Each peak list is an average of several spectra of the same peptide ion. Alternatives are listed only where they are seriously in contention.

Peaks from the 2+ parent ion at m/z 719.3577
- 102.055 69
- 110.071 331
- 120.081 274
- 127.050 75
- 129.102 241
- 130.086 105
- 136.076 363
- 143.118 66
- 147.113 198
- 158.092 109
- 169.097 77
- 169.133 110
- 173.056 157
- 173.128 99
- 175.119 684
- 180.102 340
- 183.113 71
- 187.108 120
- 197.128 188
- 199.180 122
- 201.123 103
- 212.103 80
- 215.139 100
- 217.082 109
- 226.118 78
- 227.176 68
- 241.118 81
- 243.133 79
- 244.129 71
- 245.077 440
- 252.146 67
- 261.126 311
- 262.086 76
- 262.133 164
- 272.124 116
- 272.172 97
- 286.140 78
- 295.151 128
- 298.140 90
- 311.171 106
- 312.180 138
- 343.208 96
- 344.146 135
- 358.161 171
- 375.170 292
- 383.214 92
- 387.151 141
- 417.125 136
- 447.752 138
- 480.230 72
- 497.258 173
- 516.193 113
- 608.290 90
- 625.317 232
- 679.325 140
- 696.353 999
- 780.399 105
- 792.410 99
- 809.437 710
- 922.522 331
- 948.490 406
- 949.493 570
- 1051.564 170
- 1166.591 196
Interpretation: GDVDELIAQNAHR
Assignment confidence: 99%
Mods: none
Molecular formula: C59H96N20O22
Calculated monoisotopic mass: 1436.7008 Da
Residues the ladder does not order: G1-D2
What each peak is: 102.06 is Imm-E; 110.07 is Imm-H; 158.09 is y1-17; 173.06 is b2; 175.12 is y1; 199.18 is int(LI-28); 215.14 is int(EL-28); 217.08 is int(DE-28); 227.18 is int(LI); 243.13 is int(EL); 244.13 is a3; 245.08 is int(DE); 272.12 is b3; 295.15 is y2-17; 312.18 is y2; 344.15 is int(VDE); 358.16 is int(DEL); 383.21 is y3; 387.15 is b4; 480.23 is y4-17; 497.26 is y4; 516.19 is b5; 608.29 is y5-17; 625.32 is y5; 679.33 is y6-17; 696.35 is y6; 792.41 is y7-17; 809.44 is y7; 922.52 is y8; 1051.56 is y9; 1166.59 is y10

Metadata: Origin (species): Escherichia coli. The method of fragmentation was HCD.